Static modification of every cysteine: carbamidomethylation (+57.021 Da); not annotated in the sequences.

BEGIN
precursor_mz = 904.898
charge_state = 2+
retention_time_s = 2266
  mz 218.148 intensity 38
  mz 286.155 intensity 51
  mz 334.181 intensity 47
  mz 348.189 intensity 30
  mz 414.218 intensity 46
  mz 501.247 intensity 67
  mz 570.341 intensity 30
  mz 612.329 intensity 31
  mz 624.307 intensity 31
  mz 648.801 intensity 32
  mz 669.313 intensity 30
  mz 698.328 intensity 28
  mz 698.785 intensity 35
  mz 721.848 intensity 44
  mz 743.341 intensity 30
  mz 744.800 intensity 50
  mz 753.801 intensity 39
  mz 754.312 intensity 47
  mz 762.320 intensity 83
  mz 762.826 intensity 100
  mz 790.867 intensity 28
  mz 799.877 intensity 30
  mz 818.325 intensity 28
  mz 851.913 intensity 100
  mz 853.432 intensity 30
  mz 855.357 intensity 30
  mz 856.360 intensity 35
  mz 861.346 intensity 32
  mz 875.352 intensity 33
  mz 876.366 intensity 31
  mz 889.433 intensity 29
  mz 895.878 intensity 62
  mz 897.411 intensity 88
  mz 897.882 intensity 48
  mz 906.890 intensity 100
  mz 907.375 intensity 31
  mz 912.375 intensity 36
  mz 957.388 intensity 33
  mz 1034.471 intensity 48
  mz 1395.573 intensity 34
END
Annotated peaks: 218.148 = y2; 624.307 = y5; 897.411 = y7; 1034.471 = y8; 1395.573 = y12; 762.320 = y13^2+; 855.357 = y14^2+; 286.155 = b2; 414.218 = b3; 501.247 = b4; 912.375 = b8; 753.801 = y13-NH3^2+; 895.878 = prec-H2O^2+; 762.826 = y13^2+ iso1
Top hit: VWQSGGCHSWYQDAK, secure
Precursor neutral mass: 1807.781 Da
Peptide ends: one end was not made by the enzyme

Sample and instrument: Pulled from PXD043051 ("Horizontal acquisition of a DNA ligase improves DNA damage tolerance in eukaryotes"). The sample was taken from Adineta vaga. Conditions of this sample: material: whole animal soluble protein extract. Digestion: trypsin. Tandem mass spectra were obtained on timsTOF Pro.